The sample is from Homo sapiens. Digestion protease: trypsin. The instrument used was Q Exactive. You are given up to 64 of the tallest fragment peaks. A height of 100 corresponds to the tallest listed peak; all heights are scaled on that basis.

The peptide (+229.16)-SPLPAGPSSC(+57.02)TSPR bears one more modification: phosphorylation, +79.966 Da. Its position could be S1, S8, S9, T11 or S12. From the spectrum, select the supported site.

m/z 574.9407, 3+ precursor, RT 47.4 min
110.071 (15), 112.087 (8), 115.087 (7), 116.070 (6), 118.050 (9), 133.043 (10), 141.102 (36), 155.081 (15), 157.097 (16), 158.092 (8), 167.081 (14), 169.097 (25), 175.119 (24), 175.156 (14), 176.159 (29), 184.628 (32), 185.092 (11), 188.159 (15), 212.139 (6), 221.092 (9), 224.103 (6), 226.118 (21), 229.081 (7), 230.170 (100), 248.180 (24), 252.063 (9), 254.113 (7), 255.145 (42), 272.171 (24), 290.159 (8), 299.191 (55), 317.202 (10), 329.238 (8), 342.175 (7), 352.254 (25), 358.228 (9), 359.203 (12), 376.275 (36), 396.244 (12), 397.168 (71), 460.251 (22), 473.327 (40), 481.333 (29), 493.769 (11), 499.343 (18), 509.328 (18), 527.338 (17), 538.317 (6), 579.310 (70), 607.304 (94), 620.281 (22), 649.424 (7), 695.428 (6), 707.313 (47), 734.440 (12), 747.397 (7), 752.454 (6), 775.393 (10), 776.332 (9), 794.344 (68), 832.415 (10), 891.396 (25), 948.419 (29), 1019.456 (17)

With the modification on S1 there is a fit to b1 at 397.168, b3 at 607.304 and y7 at 794.344; with it on S8 there is not. Modification at S1 explains b1 at 397.168, b3 at 607.304 and y7 at 794.344; modification at S9 does not. It is S1, and not T11, that fits b1 at 397.168, b3 at 607.304 and y7 at 794.344. The answer is S1, corresponding to (+229.16)-S(+79.97)PLPAGPSSC(+57.02)TSPR.

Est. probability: 99%
Matched peaks: 112.087 immonium R-NH3; 133.043 immonium C(cam); 141.102 int PA-CO; 155.081 int GP; 157.097 int PS-CO; 158.092 y1-NH3; 167.081 int PS-H2O; 169.097 int PA; 175.119 y1; 185.092 int PS; 226.118 int PAG; 230.170 whole tag; 255.145 y2-NH3; 272.171 y2; 342.175 y3-NH3; 359.203 y3; 396.244 b2-H3PO4; 397.168 b1; 460.251 y4; 509.328 b3-H3PO4; 579.310 a3; 607.304 b3; 620.281 y5; 707.313 y6; 734.440 b6-H3PO4; 747.397 a5; 775.393 b5; 776.332 y7-H2O; 794.344 y7; 832.415 b6; 891.396 y8; 948.419 y9; 1019.456 y10